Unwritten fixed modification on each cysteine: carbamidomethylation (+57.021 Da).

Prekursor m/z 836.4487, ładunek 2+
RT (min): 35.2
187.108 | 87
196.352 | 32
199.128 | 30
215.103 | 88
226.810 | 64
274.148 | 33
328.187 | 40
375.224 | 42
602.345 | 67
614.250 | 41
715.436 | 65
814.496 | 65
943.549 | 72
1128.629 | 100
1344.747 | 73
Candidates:
#1 DVLSEGQEVIVQVEK 0.99
Modified residues: none
Share of listed intensity explained: 62%
Cleavages seen: 7 of 14
Precursor neutral mass: 1670.883 Da
Matched peaks:
187.108 | 87 (a2)
196.352 | 32 (n/a)
199.128 | 30 (n/a)
215.103 | 88 (b2)
226.810 | 64 (n/a)
274.148 | 33 (n/a)
328.187 | 40 (b3)
375.224 | 42 (y3)
602.345 | 67 (n/a)
614.250 | 41 (n/a)
715.436 | 65 (y6)
814.496 | 65 (y7)
943.549 | 72 (y8)
1128.629 | 100 (y10)
1344.747 | 73 (n/a)

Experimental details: The enzyme used for digestion was trypsin. Acquisition instrument: Orbitrap Exploris 240.